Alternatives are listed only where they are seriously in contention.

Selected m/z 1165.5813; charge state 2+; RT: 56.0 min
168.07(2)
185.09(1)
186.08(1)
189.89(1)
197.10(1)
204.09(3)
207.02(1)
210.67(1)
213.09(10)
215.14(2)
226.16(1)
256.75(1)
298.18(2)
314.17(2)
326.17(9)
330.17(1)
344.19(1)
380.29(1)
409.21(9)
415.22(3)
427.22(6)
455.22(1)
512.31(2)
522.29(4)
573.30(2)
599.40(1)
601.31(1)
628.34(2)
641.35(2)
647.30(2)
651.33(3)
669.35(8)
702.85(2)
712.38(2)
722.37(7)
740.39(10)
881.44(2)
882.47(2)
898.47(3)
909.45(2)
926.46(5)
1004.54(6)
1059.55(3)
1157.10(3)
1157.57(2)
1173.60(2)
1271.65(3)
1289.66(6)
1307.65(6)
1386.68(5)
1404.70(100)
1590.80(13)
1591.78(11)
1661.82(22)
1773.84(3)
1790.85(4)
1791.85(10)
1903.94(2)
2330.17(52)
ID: PDLTLEAWPSTDKTKREEVD, confident, 99%
Modified residues: none
Elemental formula: C101H160N26O37
Monoisotopic mass: 2329.1438 Da
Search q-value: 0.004
Species: Homo sapiens
Precursor neutral mass: 2329.148 Da
Residues whose order the peaks leave open: P1-D2, S10-D12, K13-K15, R16-D20
Ion assignments: 185.09 a2, 213.09 b2, 215.14 internal LT, 298.18 a3, 314.17 internal LEA, 326.17 b3, 330.17 internal DLT, 344.19 internal TLE, 409.21 b4-H2O, 415.22 internal TLEA, 427.22 b4, 522.29 b5-H2O, 647.30 y5, 651.33 b6-H2O, 669.35 b6, 702.85 y12(2+), 722.37 b7-H2O, 740.39 b7, 898.47 a8, 926.46 b8, 1004.54 y8, 1059.55 y18(2+), 1307.65 y11, 1386.68 y12-H2O, 1404.70 y12, 1590.80 y13, 1661.82 y14, 1773.84 y15-NH3, 1790.85 y15, 1903.94 y16, 2330.17 p

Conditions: The sample was taken from Homo sapiens. Digestion: none; peptides measured without protease treatment. For these measurements the instrument was Q Exactive.